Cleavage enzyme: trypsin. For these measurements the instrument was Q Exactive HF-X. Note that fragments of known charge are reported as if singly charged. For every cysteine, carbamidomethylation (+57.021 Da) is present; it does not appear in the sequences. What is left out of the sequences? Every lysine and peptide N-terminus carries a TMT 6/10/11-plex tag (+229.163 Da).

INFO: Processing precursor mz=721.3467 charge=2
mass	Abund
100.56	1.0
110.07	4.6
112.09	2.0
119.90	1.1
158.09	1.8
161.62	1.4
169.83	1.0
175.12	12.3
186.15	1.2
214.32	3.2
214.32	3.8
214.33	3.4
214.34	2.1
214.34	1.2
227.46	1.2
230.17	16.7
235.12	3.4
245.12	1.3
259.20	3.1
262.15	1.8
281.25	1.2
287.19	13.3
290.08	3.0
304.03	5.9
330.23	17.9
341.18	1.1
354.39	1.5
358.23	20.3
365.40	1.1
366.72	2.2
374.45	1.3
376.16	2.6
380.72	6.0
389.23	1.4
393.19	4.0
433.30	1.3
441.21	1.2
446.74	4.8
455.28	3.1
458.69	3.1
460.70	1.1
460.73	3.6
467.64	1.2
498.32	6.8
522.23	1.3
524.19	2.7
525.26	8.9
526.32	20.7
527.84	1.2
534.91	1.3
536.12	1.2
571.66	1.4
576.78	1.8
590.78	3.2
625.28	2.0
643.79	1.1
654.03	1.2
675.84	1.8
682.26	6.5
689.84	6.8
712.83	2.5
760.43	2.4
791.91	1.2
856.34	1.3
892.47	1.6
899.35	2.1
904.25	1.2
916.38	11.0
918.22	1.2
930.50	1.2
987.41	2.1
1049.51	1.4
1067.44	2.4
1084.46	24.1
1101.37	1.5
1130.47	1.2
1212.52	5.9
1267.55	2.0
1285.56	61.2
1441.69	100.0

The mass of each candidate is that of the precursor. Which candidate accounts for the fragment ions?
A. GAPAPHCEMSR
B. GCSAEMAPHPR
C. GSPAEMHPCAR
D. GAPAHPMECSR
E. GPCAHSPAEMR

Answer: A

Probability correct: 99%
Explained peaks: 175.12 is y1, 262.15 is y2, 393.19 is y3, 522.23 is y4, 682.26 is y5, 916.38 is y7, 458.69 is y7++, 987.41 is y8, 1084.46 is y9, 287.19 is b1, 358.23 is b2, 455.28 is b3, 526.32 is b4, 760.43 is b6, 380.72 is b6++, 460.73 is b7++, 1049.51 is b8, 525.26 is b8++, 590.78 is b9++, 158.09 is y1-NH3, 245.12 is y2-NH3, 376.16 is y3-NH3, 899.35 is y7-NH3, 1067.44 is y9-NH3, 625.28 is b10-H2O++, 259.20 is a1, 330.23 is a2, 498.32 is a4, 712.83 is p-NH3++, 1441.69 is p, 235.12 is internal-PH, 290.08 is internal-CE, 524.19 is internal-PHCE, 110.07 is imm. H, 112.09 is imm. R-NH3, 230.17 is whole tag